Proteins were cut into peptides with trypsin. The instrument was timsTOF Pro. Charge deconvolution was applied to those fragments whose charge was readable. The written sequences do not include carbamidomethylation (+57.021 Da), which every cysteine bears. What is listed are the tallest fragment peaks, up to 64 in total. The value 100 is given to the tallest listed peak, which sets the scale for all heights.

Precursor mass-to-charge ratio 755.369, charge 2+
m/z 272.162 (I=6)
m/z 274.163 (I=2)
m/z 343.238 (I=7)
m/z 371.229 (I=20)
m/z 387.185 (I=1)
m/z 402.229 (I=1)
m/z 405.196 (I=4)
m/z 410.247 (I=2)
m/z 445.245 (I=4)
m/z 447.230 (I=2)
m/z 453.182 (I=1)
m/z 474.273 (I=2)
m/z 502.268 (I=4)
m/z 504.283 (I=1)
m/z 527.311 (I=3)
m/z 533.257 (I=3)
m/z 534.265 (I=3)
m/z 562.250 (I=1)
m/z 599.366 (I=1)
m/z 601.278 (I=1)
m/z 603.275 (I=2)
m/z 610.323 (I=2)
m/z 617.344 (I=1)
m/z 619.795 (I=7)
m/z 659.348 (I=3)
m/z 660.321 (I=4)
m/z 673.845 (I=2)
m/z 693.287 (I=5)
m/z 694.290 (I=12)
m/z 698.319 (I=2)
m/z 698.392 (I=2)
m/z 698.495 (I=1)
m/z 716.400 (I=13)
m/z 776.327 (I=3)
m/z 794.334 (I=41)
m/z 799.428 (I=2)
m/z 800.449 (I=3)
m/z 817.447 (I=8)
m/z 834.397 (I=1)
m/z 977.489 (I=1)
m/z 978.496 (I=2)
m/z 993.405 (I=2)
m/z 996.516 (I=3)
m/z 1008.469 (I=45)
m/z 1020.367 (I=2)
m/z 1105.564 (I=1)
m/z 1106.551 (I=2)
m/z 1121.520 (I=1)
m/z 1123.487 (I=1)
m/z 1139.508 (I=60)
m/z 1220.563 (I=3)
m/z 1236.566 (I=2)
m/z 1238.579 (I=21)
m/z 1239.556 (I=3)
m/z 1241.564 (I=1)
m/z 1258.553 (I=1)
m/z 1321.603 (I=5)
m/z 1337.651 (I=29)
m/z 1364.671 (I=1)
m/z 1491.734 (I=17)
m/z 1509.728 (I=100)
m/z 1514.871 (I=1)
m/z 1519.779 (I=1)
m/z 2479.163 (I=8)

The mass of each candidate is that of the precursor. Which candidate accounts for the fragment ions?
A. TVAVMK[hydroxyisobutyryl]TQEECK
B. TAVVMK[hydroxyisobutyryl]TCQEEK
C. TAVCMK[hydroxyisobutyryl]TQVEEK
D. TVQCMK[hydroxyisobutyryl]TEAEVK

TAVVMK[hydroxyisobutyryl]TCQEEK, labeled B.

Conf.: 90%
Labelled peaks: 272.162 (b3), 371.229 (b4), 387.185 (y3-18), 405.196 (y3), 445.245 (int. VMK[hydroxyisobutyryl]), 447.230 (int. MK[hydroxyisobutyryl]T), 474.273 (a5), 502.268 (b5), 533.257 (y4), 619.795 (y9(2+)), 660.321 (y10-18(2+)), 693.287 (y5), 698.392 (b6-18), 716.400 (b6), 776.327 (y6-18), 794.334 (y6), 799.428 (b7-18), 817.447 (b7), 977.489 (b8), 978.496 (b8 M+1), 1008.469 (y7), 1139.508 (y8), 1220.563 (y9-18), 1238.579 (y9), 1337.651 (y10), 1509.728 (precursor)